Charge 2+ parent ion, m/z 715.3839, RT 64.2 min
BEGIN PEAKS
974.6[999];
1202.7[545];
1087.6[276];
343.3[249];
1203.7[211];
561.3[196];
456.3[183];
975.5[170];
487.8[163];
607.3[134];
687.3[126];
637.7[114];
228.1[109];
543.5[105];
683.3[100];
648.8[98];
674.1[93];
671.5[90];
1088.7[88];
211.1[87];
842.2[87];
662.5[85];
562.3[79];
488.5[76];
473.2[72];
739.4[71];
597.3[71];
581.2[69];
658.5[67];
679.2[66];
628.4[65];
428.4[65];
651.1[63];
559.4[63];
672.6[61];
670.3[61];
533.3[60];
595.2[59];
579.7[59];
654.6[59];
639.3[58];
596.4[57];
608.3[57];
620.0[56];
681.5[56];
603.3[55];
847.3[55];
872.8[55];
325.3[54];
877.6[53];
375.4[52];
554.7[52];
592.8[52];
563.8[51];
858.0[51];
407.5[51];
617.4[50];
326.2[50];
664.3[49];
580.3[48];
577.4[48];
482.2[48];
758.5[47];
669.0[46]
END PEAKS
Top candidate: NIDLPM(ox)LEIDLK
ID confidence: secure, 99%
Formula: C63H108N14O21S
Calculated mass: 1428.7534 Da
Mass error: -0.1 ppm
Matched intensity: 51%
Bonds covered: 7 of 11
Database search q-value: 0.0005
Protein: Thiol-dependent reductase 1 (TCDM_06784, V5DBY4)
Position in protein: 250-261
Taxon: Trypanosoma cruzi
Measured neutral mass: 1428.753 Da
Order taken from the database: M6-L7, E8-I9, D10-K12
Explained peaks: {"b2-NH3": 211.1, "b2": 228.1, "b3-H2O": 325.3, "b3": 343.3, "y3": 375.4, "b4": 456.3, "y8++": 487.8, "y5": 617.4, "y11++": 658.5, "b6-NH3": 683.3, "y7": 877.6, "y8": 974.6, "y8 isotope": 975.5, "y9": 1087.6, "y9 isotope": 1088.7, "y10": 1202.7, "y10 isotope": 1203.7}

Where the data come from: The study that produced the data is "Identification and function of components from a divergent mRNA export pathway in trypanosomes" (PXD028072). Material from Trypanosoma cruzi Dm28c was analysed. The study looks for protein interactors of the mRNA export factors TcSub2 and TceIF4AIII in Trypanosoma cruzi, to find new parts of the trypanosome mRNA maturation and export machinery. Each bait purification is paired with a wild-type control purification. Affinity-purified proteins were run into 4–12% NuPAGE gel, silver-stained, excised and digested in-gel with trypsin; peptides were analysed by nano LC-MS/MS on C18 with an Orbitrap (data-dependent CID). Sample conditions: strain: Dm28c; genotype: wild type. The digesting enzyme was trypsin. Analysis was carried out on LTQ Orbitrap XL ETD. Fragment masses are of low resolution, good to about 0.5 m/z.